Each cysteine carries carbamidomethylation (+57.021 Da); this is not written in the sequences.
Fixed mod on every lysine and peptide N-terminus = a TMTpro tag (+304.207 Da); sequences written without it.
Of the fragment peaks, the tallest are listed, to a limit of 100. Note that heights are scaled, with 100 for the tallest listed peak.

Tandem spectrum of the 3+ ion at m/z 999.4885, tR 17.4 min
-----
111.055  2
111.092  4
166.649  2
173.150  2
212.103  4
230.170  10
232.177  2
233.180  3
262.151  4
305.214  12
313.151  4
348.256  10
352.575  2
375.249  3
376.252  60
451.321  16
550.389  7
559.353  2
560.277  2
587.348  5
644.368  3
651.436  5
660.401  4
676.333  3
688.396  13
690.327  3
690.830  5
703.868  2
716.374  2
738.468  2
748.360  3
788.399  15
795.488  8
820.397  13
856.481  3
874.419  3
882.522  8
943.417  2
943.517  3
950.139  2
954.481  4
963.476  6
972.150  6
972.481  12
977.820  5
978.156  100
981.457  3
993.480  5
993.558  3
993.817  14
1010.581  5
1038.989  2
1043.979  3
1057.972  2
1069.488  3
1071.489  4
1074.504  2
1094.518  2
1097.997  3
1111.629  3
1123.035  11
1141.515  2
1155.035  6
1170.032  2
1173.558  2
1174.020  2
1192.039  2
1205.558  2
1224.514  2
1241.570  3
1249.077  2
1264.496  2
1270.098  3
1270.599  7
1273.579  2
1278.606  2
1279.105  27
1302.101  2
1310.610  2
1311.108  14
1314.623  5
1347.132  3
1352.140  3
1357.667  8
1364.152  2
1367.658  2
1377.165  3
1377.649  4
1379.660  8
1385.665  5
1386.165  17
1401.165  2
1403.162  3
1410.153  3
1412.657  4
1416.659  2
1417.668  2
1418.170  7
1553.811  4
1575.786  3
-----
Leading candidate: no peptide assigned

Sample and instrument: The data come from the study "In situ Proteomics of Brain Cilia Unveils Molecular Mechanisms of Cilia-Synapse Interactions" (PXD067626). Taxon: Mus musculus. The sample: extract: streptavidin-enriched biotinylated proteins; fraction: fraction 5. The protease here was trypsin. MS2 fragmentation method: HCD.